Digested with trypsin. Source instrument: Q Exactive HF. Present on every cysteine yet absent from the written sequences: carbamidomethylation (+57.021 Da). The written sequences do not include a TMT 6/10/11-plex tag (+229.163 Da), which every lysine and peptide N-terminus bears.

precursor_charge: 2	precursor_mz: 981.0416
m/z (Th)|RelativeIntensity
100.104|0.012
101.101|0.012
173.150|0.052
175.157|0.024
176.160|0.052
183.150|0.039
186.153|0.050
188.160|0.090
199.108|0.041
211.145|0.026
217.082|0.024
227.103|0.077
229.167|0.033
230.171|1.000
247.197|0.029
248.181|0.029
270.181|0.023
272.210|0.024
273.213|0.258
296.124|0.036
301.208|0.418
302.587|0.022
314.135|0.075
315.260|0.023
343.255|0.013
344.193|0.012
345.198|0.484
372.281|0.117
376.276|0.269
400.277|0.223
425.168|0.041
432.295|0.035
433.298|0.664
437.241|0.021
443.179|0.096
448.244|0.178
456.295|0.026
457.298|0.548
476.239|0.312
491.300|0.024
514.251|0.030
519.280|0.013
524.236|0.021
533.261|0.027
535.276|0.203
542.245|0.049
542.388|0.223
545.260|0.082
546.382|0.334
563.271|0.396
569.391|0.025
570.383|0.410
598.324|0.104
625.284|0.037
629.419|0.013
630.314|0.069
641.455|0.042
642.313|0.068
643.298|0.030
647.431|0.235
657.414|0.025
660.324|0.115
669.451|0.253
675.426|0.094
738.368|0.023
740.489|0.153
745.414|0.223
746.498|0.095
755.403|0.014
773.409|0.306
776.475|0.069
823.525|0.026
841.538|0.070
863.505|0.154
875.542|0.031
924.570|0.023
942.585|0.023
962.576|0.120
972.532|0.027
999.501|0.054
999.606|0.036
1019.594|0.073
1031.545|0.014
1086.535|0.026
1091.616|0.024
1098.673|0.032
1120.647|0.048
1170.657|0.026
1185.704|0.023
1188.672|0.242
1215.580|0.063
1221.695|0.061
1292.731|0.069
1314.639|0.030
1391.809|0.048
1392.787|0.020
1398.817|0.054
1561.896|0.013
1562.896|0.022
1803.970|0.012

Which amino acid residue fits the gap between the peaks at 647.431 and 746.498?
For a gap of 99.067, the match is valine (V), with residue mass 99.068.

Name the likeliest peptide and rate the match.
DMSPLPESEVTLGK [confident]

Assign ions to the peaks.
ion	m/z
int PL-CO	183.15
int PE-CO	199.11
int PL	211.15
int ES	217.08
int PE	227.10
cleaved tag	230.17
int PES-H2O	296.12
int PES	314.14
b1	345.20
y1	376.28
y2	433.30
int PLPE	437.24
int PESE	443.18
a2	448.24
b2	476.24
a3	535.28
int PESEV	542.25
b3-H2O	545.26
y3	546.38
b3	563.27
y4-H2O	629.42
b4-H2O	642.31
int PESEVT	643.30
y4	647.43
b4	660.32
a5	745.41
y5	746.50
b5-H2O	755.40
b5	773.41
y6	875.54
y7	962.58
parent-NH3++	972.53
b7	999.50
b8	1086.54
y8	1091.62
y9-H2O	1170.66
y9	1188.67
b9	1215.58
b10	1314.64
y11	1398.82
Likely interfering peptide: AVGIVATTGVSTEIGK (2+, m/z 981.09): b2 400.28, b3 457.30, b4 570.38, b5 669.45, y4 675.43, b6 740.49, y5 776.48, b7 841.54, y6 863.51, b8 942.59, b9 999.61, y8 1019.59, b10 1098.67, y9 1120.65, b11 1185.70, y10 1221.70, y11 1292.73, y14 1561.90